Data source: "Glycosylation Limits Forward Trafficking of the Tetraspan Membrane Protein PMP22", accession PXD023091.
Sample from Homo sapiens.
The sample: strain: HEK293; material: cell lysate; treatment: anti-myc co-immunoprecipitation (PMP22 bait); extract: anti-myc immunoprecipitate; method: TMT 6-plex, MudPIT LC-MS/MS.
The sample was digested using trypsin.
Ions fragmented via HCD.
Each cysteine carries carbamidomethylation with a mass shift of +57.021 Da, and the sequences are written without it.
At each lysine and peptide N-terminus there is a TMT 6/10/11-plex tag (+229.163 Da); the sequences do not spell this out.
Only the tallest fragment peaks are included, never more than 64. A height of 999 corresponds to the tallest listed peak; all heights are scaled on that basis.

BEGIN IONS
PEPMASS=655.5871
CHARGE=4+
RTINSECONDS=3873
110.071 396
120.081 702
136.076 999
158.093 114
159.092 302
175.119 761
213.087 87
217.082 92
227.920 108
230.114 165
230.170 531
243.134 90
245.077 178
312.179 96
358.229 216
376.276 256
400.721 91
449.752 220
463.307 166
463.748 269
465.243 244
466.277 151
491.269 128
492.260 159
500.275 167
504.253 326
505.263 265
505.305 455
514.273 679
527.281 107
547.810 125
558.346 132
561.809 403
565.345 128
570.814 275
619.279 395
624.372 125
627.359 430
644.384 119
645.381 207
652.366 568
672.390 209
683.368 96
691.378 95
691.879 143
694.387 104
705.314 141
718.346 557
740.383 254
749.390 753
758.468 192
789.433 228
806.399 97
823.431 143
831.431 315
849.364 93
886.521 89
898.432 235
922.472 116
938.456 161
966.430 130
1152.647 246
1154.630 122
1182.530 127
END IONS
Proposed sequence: TATQTGHTLLEDYQIVDNSQR (confidence 0.99)
Formula: C108[13C]4H180N31[15N]O40; Monoisotopic mass: 2618.3139 Da; Bonds covered: 12 of 20; From protein: Spartin (SPART, Q8N0X7); Protein positions: 616-636; Species: Homo sapiens
Explained peaks: 136.076 (immonium Y), 175.119 (y1), 749.390 (b12++), 514.273 (b8++), 718.346 (y6), 230.170 (cleaved tag), 627.359 (b10++), 561.809 (b9-H2O++), 110.071 (immonium H), 619.279 (y5), 504.253 (y4), 831.431 (y7), 570.814 (b9++), 463.748 (b7++), 505.263 (b8-H2O++), 740.383 (b12-H2O++), 789.433 (b6), 245.077 (internal ED), 230.114 (internal TQ), 691.879 (b11++), 158.093 (y1-NH3), 683.368 (b11-NH3++), 217.082 (internal ED-CO), 243.134 (internal LE)